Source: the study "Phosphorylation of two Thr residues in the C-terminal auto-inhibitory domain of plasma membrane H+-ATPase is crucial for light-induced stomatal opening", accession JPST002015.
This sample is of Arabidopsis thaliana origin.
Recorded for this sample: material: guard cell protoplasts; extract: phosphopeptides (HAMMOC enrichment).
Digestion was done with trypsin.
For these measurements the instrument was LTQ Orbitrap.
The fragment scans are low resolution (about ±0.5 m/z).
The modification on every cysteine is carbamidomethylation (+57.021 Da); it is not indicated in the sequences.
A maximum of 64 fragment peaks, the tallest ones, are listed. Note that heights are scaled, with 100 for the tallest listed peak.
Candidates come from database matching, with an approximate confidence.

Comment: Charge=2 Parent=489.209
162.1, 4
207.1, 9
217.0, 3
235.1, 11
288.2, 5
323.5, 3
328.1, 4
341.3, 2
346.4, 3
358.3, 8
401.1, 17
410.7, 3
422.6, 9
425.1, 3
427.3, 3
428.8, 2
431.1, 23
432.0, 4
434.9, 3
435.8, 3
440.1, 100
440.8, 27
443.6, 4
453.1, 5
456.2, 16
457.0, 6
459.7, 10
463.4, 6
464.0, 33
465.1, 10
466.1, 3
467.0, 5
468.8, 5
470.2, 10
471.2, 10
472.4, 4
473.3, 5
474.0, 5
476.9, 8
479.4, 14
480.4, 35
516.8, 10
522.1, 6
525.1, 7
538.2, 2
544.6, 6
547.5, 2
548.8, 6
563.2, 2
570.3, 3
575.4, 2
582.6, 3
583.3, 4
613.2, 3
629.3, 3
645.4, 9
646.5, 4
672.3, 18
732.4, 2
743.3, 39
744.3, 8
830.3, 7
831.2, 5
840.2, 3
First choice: FSAFS(ph)PNK
Assignment confidence: very strong
Modified residues: phosphorylation on S5
Chemical formula: C42H61N10O15P
Intensity explained: 47%
Bonds covered: 5 of 7
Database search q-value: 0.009
Precursor neutral mass: 976.403 Da
Fragment matches:
207.1  a2
217.0  b2-H2O
235.1  b2
288.2  b3-H2O
358.3  y3
427.3  y4-H3PO4
440.1  precursor-H3PO4^2
453.1  b4
480.4  precursor-H2O^2
522.1  b5-H3PO4
525.1  y4
645.4  y6-H3PO4
646.5  y6-H3PO4 isotope
672.3  y5
732.4  y7-H3PO4
743.3  y6
744.3  y6 isotope
830.3  y7